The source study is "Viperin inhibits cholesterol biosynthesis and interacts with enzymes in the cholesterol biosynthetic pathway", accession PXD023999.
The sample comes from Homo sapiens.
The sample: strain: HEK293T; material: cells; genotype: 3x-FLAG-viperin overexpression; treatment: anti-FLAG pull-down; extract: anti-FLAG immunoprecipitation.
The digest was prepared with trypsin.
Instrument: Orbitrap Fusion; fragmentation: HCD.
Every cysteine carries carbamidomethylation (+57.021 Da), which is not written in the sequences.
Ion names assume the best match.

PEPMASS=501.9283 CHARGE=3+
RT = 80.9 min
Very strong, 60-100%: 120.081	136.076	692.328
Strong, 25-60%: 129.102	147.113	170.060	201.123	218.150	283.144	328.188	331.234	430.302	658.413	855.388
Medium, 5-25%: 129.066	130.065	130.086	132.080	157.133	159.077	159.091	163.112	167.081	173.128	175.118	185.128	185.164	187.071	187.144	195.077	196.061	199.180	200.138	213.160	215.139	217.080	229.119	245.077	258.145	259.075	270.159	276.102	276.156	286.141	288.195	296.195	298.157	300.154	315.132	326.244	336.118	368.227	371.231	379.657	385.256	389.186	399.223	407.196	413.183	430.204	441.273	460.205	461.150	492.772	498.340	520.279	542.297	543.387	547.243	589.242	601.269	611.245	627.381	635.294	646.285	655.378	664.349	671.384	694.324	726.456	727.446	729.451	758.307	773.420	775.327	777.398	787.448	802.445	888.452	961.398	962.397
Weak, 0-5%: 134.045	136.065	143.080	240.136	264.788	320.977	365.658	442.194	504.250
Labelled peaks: 147.113 (y1), 218.150 (y2), 331.234 (y3), 430.302 (y4), 543.387 (y5), 658.413 (y6), 729.451 (y7), 430.204 (b3), 646.285 (b5), 775.327 (b6), 961.398 (b8), 129.102 (y1-H2O), 130.086 (y1-NH3), 200.138 (y2-H2O), 201.123 (y2-NH3), 298.157 (b2-NH3), 413.183 (b3-NH3), 315.132 (b5-NH3++), 758.307 (b6-NH3), 379.657 (b6-NH3++), 300.154 (int ADL), 326.244 (int LVL), 328.188 (int DLV), 399.223 (int ADLV), 441.273 (int DLVL), 460.205 (int KDTD), 461.150 (int DTDE), 159.091 (Imm-W)
First choice: WKDTDEADLVLAK
Probability: 99%
Elemental formula: C67H106N16O23 | Error: +0.9 ppm | Intensity explained: 34% | Backbone bonds with an ion: 9 of 12 | From protein: Chromobox protein homolog 5 (CBX5, P45973) | Protein positions: 142-154 | Species: Homo sapiens | Precursor neutral mass: 1502.763 Da | Residues whose order the peaks leave open: W1-D3, T4-D5